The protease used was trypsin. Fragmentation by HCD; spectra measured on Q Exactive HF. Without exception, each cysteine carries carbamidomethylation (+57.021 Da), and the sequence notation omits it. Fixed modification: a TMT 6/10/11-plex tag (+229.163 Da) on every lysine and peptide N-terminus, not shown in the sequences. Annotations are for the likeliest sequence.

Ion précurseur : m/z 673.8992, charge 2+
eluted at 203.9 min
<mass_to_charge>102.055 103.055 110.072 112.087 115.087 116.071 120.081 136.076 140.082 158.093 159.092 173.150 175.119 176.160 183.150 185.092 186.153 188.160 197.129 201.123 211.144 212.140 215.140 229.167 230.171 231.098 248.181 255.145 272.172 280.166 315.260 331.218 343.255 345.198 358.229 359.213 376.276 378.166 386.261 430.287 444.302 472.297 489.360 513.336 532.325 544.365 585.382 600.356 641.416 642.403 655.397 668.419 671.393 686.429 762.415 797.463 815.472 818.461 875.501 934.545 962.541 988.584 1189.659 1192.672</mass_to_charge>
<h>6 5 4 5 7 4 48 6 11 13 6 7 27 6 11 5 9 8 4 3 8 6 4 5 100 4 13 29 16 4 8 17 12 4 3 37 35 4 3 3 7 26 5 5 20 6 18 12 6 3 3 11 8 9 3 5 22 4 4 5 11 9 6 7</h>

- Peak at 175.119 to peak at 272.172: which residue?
  Difference 97.053, in line with proline (P) (residue mass 97.053).

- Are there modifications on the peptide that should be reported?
  No.

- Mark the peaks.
  102.055 is E immonium, 112.087 is R-NH3 immonium, 120.081 is F immonium, 158.093 is y1-NH3, 175.119 is y1, 183.150 is internal LP-CO, 197.129 is internal LT-H2O, 211.144 is internal LP, 215.140 is internal LT, 230.171 is intact tag, 231.098 is internal TE, 255.145 is y2-NH3, 272.172 is y2, 331.218 is a1, 359.213 is b1, 378.166 is internal TEF, 444.302 is a2, 472.297 is b2, 532.325 is y4, 585.382 is b3, 668.419 is b4-H2O, 686.429 is b4, 762.415 is y6, 797.463 is b5-H2O, 815.472 is b5, 875.501 is y7, 934.545 is a6, 962.541 is b6, 988.584 is y8

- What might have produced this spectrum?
  ELLTEFLPR
ID confidence: 99%

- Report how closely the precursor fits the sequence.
  Since the calculated m/z is 673.8977, the error works out to +2.2 ppm.

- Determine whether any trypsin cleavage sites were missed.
  No.

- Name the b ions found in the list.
  b1, b2, b3, b4, b5 and b6.

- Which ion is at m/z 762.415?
  Peak at m/z 762.415, assigned y6: the last 6 residues (TEFLPR), charge 1+.